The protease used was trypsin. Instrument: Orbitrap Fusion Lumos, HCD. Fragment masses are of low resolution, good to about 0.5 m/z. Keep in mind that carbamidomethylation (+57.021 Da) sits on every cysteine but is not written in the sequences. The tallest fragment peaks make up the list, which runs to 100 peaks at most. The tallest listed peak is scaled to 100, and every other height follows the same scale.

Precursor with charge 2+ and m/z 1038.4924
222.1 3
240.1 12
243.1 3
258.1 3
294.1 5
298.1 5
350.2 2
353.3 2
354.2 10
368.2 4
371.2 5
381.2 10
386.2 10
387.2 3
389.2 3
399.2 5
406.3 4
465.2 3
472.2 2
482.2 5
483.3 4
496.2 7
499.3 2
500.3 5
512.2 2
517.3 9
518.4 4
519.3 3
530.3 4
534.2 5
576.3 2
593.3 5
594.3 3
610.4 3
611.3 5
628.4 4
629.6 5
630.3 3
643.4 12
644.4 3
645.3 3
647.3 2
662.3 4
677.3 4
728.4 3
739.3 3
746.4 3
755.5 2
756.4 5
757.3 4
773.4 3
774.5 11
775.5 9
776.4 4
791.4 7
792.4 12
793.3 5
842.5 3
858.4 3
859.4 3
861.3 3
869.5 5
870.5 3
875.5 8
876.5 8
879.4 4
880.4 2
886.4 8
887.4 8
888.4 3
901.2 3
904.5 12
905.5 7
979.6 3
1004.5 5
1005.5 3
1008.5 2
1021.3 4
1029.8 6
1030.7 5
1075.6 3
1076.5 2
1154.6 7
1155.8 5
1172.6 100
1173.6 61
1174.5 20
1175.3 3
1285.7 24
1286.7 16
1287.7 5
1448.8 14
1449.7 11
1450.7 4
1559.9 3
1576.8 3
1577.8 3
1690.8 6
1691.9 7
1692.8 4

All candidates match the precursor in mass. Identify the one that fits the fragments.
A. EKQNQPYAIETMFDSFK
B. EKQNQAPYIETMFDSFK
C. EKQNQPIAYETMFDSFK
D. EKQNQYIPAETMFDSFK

D = EKQNQYIPAETMFDSFK. Looking at matched b and y ions, we get 15 for A, 14 for B, 14 for C and 19 for D.

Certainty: high
Identified fragments: y3 = 381.2, y4 = 496.2, y5 = 643.4, y7 = 875.5, y8 = 1004.5, y9 = 1075.6, y10 = 1172.6, y11 = 1285.7, y12 = 1448.8, y13 = 1576.8, y14 = 1690.8, b3 = 386.2, b4 = 500.3, b5 = 628.4, b6 = 791.4, b7 = 904.5, y6-H2O = 756.4, y7-NH3 = 858.4, y10-H2O = 1154.6, b2-H2O = 240.1, b3-H2O = 368.2, b4-H2O = 482.2, b5-H2O = 610.4, b5-NH3 = 611.3, b6-H2O = 773.4, b7-H2O = 886.4, b7-NH3 = 887.4, a7 = 876.5, y6 or b6-NH3 = 774.5, b3 13C = 387.2, y5 13C = 644.4, b7-NH3 13C = 888.4, b7 13C = 905.5, y8 13C = 1005.5, y9 13C = 1076.5, y10-H2O 13C = 1155.8, y10 13C = 1173.6, y11 13C = 1286.7, y12 13C = 1449.7, y13 13C = 1577.8, y14 13C = 1691.9